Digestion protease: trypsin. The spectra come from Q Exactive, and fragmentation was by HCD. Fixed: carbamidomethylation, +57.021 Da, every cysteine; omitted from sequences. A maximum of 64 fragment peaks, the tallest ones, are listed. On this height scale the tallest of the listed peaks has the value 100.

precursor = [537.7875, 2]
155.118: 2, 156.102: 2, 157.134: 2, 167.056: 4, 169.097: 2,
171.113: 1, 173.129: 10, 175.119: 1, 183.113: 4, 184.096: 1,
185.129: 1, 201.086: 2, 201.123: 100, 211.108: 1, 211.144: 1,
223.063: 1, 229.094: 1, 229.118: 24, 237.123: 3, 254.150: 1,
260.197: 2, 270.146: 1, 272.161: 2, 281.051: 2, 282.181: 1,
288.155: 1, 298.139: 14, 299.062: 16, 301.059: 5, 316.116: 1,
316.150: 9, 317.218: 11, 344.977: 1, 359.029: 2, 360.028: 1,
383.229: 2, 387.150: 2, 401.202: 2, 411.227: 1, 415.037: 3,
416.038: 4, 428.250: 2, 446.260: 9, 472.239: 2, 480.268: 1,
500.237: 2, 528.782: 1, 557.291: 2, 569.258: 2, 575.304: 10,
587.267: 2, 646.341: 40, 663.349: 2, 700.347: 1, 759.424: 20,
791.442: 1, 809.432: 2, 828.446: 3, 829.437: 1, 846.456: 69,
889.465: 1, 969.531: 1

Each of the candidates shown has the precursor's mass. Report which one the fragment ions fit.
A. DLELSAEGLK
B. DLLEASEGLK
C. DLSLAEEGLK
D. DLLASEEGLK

C

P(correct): 99%
Peak labels:
mz,ion
260.197,y2
317.218,y3
446.260,y4
575.304,y5
288.155,y5++
646.341,y6
759.424,y7
846.456,y8
480.268,y9++
229.118,b2
316.150,b3
428.250,y4-H2O
557.291,y5-H2O
828.446,y8-H2O
829.437,y8-NH3
211.108,b2-H2O
298.139,b3-H2O
411.227,b4-H2O
201.123,a2
528.782,precursor-H2O++
157.134,internal LA-CO
171.113,internal GL
185.129,internal LA
201.086,internal AE
254.150,internal SLA-H2O
272.161,internal SLA
316.116,internal EEG
387.150,internal AEEG
401.202,internal SLAE